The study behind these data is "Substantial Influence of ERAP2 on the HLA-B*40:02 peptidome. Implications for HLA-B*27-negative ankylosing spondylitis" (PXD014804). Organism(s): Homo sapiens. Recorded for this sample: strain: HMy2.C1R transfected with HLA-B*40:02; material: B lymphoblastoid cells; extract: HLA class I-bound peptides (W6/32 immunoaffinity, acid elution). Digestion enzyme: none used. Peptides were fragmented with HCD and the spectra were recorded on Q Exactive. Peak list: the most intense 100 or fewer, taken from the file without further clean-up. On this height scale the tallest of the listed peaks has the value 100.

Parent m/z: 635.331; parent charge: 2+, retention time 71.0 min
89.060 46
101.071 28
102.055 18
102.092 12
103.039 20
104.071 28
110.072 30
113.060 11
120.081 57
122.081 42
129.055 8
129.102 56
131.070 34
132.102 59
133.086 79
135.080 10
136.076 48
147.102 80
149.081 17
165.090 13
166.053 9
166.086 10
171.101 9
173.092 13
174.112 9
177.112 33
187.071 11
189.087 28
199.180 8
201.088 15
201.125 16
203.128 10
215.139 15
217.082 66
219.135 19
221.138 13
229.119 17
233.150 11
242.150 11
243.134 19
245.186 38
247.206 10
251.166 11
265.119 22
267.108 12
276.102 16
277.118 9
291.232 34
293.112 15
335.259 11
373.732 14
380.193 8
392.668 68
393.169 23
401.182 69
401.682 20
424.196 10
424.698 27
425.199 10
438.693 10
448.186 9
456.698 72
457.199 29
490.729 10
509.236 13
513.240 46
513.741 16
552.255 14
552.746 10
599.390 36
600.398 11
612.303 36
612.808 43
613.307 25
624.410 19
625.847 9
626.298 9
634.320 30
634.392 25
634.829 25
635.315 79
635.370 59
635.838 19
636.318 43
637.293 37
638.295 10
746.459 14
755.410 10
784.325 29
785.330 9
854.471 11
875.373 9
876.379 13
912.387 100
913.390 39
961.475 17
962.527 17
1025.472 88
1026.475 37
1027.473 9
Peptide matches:
#1 HELEQM(+15.99)QLIL: confident
PTMs: oxidation on M6
Matched intensity: 32%
Bonds covered: 8 of 9
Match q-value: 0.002
Labelled peaks: 132.102 [y1], 245.186 [y2], 267.108 [b2], 380.193 [b3], 509.236 [b4], 637.293 [b5], 784.325 [b6], 392.668 [b6^2], 912.387 [b7], 456.698 [b7^2], 1025.472 [b8], 513.240 [b8^2], 448.186 [b7-NH3^2], 961.475 [b8-CH4SO], 101.071 [imm(Q)], 102.055 [imm(E)], 110.072 [imm(H)], 393.169 [b6^2+i], 457.199 [b7^2+i], 513.741 [b8^2+i], 638.295 [b5+i], 785.330 [b6+i], 913.390 [b7+i], 1026.475 [b8+i], 1027.473 [b8+2i]